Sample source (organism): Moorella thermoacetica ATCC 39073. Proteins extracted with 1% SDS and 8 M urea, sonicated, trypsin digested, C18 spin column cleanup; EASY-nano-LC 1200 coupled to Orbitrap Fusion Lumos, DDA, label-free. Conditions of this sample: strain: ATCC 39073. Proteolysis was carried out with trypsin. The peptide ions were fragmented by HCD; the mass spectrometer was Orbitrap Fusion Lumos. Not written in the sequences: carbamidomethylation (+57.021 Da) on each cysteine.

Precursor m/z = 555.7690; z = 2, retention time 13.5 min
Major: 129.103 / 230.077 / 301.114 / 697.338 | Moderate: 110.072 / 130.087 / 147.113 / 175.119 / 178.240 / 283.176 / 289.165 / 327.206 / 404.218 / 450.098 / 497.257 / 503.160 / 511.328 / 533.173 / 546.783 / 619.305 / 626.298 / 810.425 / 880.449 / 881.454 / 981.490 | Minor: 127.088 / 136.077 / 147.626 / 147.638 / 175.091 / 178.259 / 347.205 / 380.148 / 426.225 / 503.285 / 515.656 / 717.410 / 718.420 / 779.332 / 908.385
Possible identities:
1) DNALAEAHGGR (99%)
Modified residues: none
Elemental formula: C44H71N17O17
Calculated monoisotopic mass: 1109.5214 Da
Error: +1.9 ppm
Intensity explained: 45%
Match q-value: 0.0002
Peptide ends: one end was not made by the enzyme
Order taken from the database: D1-N2
Peaks accounted for: {"y7": 697.338, "b2": 230.077, "b3": 301.114, "y8": 810.425, "y1": 175.119, "y6": 626.298, "y5": 497.257, "y9": 881.454, "y3": 289.165, "imm(H)": 110.072, "y4": 426.225}